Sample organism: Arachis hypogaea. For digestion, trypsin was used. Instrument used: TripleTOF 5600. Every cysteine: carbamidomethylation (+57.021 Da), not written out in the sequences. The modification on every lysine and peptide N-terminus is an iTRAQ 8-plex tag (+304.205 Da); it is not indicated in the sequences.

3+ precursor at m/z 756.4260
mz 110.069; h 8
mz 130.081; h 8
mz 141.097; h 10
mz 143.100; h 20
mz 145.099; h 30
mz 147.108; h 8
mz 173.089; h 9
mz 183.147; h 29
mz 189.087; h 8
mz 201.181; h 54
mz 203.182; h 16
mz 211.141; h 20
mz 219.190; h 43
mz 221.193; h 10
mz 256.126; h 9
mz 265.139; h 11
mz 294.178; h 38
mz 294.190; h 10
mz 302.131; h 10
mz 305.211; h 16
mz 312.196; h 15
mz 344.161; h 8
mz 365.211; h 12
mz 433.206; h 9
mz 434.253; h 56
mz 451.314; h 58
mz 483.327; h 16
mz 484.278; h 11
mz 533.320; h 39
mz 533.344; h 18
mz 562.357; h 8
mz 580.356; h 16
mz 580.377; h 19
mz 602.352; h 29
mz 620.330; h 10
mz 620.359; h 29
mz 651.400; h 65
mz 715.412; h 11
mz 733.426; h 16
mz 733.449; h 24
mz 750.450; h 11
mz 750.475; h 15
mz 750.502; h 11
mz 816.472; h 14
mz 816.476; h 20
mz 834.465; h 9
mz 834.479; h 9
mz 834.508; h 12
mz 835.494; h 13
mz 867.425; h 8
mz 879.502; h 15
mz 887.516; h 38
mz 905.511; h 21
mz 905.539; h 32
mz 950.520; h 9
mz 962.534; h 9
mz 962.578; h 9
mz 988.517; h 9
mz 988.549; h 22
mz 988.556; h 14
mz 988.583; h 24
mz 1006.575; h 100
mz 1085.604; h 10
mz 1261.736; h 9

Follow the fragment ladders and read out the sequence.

The precursor, m/z 756.4260 with charge state 3+, has neutral mass 2266.256 Da.

Take water plus a proton (19.018) as the start and read the y series from the C-terminus:
y1 451.314: +432.296 = K(+304.21)
y2 580.356: +129.042 = E
y3 651.400: +71.044 = A
y4 750.475: +99.075 = V
y5 879.502: +129.027 = E
y ion 1261.736: +382.234 = an unassigned stretch
The whole peptide (MH+) lies 1005.53 above the last y ion, matching an unassigned stretch

b-ion ladder, read starting at the N-terminus, from a single proton (1.007):
b1 434.253: +433.246 = E with the terminal +304.21
b2 533.320: +99.067 = V
b3 620.359: +87.039 = S
b4 733.449: +113.090 = L/I
b5 834.479: +101.030 = T
b6 905.511: +71.032 = A
b7 1006.575: +101.064 = T

Together the steps give EVSLTAT<382.234>EVAEK, with each open stretch written as its mass. L is written for L/I.

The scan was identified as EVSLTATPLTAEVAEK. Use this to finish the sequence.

- PLTA: calculated 382.222, observed 382.234
Its calculated mass is 2266.288 Da, and the precursor gives 2266.256.

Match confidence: very high
What each peak is:
451.31	y(1)
580.36	y(2)
651.40	y(3)
750.48	y(4)
879.50	y(5)
1261.74	y(9)
434.25	b(1)
533.32	b(2)
620.36	b(3)
733.45	b(4)
834.48	b(5)
905.51	b(6)
1006.58	b(7)
562.36	y(2)-H2O
602.35	b(3)-H2O
715.41	b(4)-H2O
816.48	b(5)-H2O
887.52	b(6)-H2O
988.56	b(7)-H2O
1085.60	b(8)-H2O
183.15	int PL-CO
211.14	int PL
302.13	int TAE
305.21	cleaved tag